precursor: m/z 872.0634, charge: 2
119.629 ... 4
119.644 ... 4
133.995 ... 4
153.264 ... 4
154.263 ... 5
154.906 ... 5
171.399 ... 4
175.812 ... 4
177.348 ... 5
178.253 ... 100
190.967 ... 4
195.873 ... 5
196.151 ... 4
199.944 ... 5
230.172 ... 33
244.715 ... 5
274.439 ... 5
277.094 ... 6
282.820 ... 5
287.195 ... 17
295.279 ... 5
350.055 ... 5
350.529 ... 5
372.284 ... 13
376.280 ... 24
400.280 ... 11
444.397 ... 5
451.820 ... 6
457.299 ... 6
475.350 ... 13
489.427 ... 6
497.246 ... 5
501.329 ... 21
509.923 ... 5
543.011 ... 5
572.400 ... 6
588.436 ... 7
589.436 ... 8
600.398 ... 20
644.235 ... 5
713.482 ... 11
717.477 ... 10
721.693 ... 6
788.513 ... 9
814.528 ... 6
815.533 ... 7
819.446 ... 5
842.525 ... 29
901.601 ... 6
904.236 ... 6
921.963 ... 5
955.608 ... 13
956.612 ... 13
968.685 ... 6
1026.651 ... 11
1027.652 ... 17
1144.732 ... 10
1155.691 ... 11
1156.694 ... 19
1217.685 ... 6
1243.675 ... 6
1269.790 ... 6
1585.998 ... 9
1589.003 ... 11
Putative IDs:
1. [TMT6plex]-GLTVLELAELVK[TMT6plex] (confident, 99%)
Mods: a TMT 6/10/11-plex tag on the N-terminus and a TMT 6/10/11-plex tag on K12
Error: +9.4 ppm
Share of listed intensity explained: 44%
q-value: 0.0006
Neutral mass: 1742.112 Da
Fragment ions:
119.629 ... 4 "?"
119.644 ... 4 "?"
133.995 ... 4 "?"
153.264 ... 4 "?"
154.263 ... 5 "?"
154.906 ... 5 "?"
171.399 ... 4 "?"
175.812 ... 4 "?"
177.348 ... 5 "?"
178.253 ... 100 "?"
190.967 ... 4 "?"
195.873 ... 5 "?"
196.151 ... 4 "?"
199.944 ... 5 "?"
230.172 ... 33 "whole tag"
244.715 ... 5 "?"
274.439 ... 5 "?"
277.094 ... 6 "?"
282.820 ... 5 "?"
287.195 ... 17 "b1+"
295.279 ... 5 "?"
350.055 ... 5 "?"
350.529 ... 5 "?"
372.284 ... 13 "a2+"
376.280 ... 24 "y1+"
400.280 ... 11 "b2+"
444.397 ... 5 "?"
451.820 ... 6 "?"
457.299 ... 6 "?"
475.350 ... 13 "y2+"
489.427 ... 6 "?"
497.246 ... 5 "?"
501.329 ... 21 "b3+"
509.923 ... 5 "?"
543.011 ... 5 "?"
572.400 ... 6 "a4+"
588.436 ... 7 "y3+"
589.436 ... 8 "?"
600.398 ... 20 "b4+"
644.235 ... 5 "?"
713.482 ... 11 "b5+"
717.477 ... 10 "y4+"
721.693 ... 6 "?"
788.513 ... 9 "y5+"
814.528 ... 6 "a6+"
815.533 ... 7 "?"
819.446 ... 5 "?"
842.525 ... 29 "b6+"
901.601 ... 6 "y6+"
904.236 ... 6 "?"
921.963 ... 5 "?"
955.608 ... 13 "b7+"
956.612 ... 13 "b7+ isotope"
968.685 ... 6 "?"
1026.651 ... 11 "b8+"
1027.652 ... 17 "?"
1144.732 ... 10 "?"
1155.691 ... 11 "b9+"
1156.694 ... 19 "?"
1217.685 ... 6 "?"
1243.675 ... 6 "?"
1269.790 ... 6 "?"
1585.998 ... 9 "?"
1589.003 ... 11 "?"

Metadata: Source species: Desulfitobacterium hafniense DCB-2. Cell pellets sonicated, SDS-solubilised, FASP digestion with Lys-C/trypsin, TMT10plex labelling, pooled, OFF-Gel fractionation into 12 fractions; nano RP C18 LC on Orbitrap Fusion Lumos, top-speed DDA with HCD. Recorded for this sample: strain: DCB-2; material: cells; extract: OFF-Gel peptide fraction; fraction: 06. Protein digestion was performed with trypsin. Fragmentation by HCD; spectra measured on Orbitrap Fusion Lumos.